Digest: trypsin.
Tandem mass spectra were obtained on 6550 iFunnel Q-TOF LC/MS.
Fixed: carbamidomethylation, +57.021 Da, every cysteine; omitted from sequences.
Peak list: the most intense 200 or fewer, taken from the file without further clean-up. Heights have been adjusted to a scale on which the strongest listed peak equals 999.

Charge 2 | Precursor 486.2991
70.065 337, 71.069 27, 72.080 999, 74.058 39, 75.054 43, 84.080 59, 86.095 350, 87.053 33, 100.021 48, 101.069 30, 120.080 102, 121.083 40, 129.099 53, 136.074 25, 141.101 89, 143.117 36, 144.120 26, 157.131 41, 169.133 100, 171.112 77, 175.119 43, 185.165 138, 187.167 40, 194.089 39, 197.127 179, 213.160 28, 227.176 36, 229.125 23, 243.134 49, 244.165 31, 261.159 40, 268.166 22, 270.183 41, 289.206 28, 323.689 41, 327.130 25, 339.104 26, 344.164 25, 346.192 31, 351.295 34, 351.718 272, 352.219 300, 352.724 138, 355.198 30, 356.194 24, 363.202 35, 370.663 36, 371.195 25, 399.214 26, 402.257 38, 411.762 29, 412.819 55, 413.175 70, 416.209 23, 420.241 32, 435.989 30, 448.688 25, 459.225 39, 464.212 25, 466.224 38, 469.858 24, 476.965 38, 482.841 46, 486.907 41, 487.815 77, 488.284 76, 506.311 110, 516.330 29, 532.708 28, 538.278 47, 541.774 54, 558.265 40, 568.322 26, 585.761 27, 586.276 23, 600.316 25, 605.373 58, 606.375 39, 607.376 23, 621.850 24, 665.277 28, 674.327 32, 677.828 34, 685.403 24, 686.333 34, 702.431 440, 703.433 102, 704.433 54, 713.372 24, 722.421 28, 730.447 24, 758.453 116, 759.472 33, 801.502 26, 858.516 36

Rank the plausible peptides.
LGVPVIFAR - confident, 99%

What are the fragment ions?
70.065 immonium P
71.069 immonium P isotope
72.080 immonium V
86.095 immonium L/I
120.080 immonium F
143.117 a2
169.133 internal VP-CO
171.112 b2
175.119 y1
185.165 internal VI-CO
197.127 internal VP
213.160 internal VI
229.125 y2-NH3
261.159 internal IF
270.183 b3
351.718 y6++
506.311 y4
605.373 y5
606.375 y5 isotope
607.376 y5 2nd isotope
685.403 y6-NH3
702.431 y6
703.433 y6 isotope
704.433 y6 2nd isotope
801.502 y7
858.516 y8